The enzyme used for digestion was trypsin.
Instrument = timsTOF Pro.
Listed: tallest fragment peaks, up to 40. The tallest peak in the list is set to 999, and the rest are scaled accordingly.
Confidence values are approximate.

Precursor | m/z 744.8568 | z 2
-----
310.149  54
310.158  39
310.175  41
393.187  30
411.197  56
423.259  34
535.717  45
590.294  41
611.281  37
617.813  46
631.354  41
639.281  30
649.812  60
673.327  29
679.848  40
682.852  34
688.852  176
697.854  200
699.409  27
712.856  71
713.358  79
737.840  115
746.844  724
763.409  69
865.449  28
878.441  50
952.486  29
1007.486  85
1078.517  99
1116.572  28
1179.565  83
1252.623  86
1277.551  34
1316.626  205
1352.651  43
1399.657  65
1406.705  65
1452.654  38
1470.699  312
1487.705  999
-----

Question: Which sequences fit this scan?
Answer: ATHTAEDTVQM[+15.9949]IR
Confidence: 99%

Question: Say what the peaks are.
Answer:
763.409: y6
878.441: y7
1007.486: y8
1078.517: y9
1179.565: y10
590.294: y10++
1316.626: y11
310.149: b3
411.197: b4
611.281: b6
699.409: y6-CH4SO
1252.623: y11-CH4SO
649.812: y11-H2O++
1399.657: y12-H2O
393.187: b4-H2O
712.856: prec-CH4SO++
713.358: prec-CH4SO++ M+1

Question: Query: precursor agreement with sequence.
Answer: m/z (calc) = 744.8592; error = -3.2 ppm.

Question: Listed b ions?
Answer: b3, b4 and b6.

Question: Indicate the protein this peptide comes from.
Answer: Apolipoprotein A-IV (LOC110510198, A0A8C7M2P1, Oncorhynchus mykiss), residues 54 to 66.

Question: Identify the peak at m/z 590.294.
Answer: That's y10++ at m/z 590.294, in other words the last 10 residues (TAEDTVQMIR), charge 2+.